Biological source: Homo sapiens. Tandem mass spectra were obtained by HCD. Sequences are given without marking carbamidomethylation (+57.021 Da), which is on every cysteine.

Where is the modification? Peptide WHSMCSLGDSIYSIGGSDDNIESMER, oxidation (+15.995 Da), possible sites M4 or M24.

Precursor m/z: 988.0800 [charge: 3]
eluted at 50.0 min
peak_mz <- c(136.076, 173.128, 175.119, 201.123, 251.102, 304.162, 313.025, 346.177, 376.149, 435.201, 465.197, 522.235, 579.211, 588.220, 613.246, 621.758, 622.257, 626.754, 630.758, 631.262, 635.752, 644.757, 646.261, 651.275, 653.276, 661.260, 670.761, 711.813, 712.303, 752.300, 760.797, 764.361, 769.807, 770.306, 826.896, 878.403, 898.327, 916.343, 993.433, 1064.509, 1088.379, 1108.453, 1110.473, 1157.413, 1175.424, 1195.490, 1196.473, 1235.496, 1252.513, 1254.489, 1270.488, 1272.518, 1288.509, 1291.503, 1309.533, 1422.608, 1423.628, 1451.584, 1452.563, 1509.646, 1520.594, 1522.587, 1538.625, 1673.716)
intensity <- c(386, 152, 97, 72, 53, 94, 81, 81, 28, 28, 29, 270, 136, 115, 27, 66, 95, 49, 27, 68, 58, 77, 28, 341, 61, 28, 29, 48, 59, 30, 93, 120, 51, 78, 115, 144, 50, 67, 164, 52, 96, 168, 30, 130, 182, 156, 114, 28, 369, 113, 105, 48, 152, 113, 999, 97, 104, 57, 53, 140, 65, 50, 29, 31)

Modification site M4, peptide WHSM(+15.99)CSLGDSIYSIGGSDDNIESMER. y5 at 651.275, y11 at 1252.513 and y12 at 1309.533: consistent with M4, not with M24.

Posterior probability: 99%
Interpreted peaks:
y12: 1309.53
imm Y: 136.08
y11: 1252.51
y5: 651.28
y4: 522.24
y9: 1108.45
y8: 993.43
y10: 1195.49
int SL-CO: 173.13
y7: 878.40
y14: 1509.65
y6: 764.36
y1: 175.12
y13: 1422.61
y2: 304.16
int SL: 201.12
int YS: 251.10
y11++: 626.75
b11-H2O: 1272.52
y13++: 711.81
y3: 435.20
y12-H2O++: 646.26
y11-NH3: 1235.50